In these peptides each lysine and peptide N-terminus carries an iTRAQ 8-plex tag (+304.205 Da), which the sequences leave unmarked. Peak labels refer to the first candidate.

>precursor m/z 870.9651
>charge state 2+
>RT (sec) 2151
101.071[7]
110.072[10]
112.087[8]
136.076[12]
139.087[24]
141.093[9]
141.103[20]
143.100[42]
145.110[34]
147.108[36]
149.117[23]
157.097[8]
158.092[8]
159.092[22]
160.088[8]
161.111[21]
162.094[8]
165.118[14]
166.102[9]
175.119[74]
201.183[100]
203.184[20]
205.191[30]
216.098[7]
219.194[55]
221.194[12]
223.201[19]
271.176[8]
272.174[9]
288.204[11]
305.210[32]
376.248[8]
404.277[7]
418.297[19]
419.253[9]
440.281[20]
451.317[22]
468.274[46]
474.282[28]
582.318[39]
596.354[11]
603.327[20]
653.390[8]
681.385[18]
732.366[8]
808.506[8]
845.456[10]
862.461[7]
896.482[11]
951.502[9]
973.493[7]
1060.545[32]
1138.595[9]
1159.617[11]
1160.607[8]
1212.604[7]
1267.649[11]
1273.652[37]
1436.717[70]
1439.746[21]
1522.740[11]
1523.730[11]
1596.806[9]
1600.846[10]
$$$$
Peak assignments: 175.119 (y1), 288.204 (y2), 474.282 (y3), 603.327 (y4), 732.366 (y5), 845.456 (y6), 973.493 (y7), 1060.545 (y8), 1159.617 (y9), 1273.652 (y10), 468.274 (b1), 582.318 (b2), 681.385 (b3), 896.482 (b5), 1138.595 (b7), 1267.649 (b8), 158.092 (y1-NH3), 271.176 (y2-NH3), 1436.717 (b9-NH3), 440.281 (a1), 653.390 (a3), 862.461 (p-NH3++), 216.098 (SQ internal), 101.071 (Imm-Q), 112.087 (Imm-R-NH3), 136.076 (Imm-Y), 159.092 (Imm-W), 305.210 (whole tag)
Putative peptide: YNVSQLEEWLR (high)
Modified residues: only the fixed ones
Intensity explained: 46%
Stretches of unproven order: none

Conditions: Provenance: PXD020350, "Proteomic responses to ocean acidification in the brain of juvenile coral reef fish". The sample derives from Acanthochromis polyacanthus. Conditions of this sample: material: whole brain; time: juvenile, 5 weeks old; extract: protein, tryptic peptides, SCX fractionated; mixed channels: control and elevated CO2 (short-term, long-term, inter-generational) for sensitive and tolerant parental phenotypes. Protease: trypsin. These spectra were measured on Q Exactive HF.